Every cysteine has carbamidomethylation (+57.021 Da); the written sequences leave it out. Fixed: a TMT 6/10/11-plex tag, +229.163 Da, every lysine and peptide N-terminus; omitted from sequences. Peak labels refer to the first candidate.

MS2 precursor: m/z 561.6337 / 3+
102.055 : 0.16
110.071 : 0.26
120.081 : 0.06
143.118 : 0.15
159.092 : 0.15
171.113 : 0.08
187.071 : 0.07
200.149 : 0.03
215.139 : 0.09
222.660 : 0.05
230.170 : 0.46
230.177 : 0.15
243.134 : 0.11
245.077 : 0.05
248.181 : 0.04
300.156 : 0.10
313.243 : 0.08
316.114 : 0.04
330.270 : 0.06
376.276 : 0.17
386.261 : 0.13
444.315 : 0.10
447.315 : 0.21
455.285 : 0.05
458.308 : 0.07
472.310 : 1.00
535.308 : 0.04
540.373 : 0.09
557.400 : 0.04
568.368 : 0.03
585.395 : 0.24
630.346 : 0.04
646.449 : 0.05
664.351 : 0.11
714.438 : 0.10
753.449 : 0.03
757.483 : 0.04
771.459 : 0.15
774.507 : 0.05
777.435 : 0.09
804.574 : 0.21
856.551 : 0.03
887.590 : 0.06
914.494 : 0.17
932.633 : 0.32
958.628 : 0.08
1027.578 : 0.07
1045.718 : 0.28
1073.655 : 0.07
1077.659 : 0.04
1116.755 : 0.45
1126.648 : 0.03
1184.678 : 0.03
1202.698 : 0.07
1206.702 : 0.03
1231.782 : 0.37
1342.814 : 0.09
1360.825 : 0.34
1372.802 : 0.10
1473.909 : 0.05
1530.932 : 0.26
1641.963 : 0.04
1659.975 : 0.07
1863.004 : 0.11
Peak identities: 230.170 = tag ion, 110.071 = Imm-H, 914.494 = b6, 102.055 = y1-H2O, 159.092 = Imm-W, 664.351 = b4, 777.435 = b5, 1027.578 = b7, 535.308 = b3, 1126.648 = b8
Sequence: YAAELHLVHWNT, probability 55%
Observed mass: 1681.879 Da

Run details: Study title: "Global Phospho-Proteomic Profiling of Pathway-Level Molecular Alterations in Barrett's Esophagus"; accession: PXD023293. Sample origin: Homo sapiens. Experimental condition: material: esophageal biopsy; multiplexed: Barrett's esophagus, paired adjacent normal and non-Barrett's control biopsies. enzyme=trypsin. Instrument for these spectra: Q Exactive HF-X. The peak lists were processed by MaxQuant, which moves fragments of known charge to their 1+ m/z.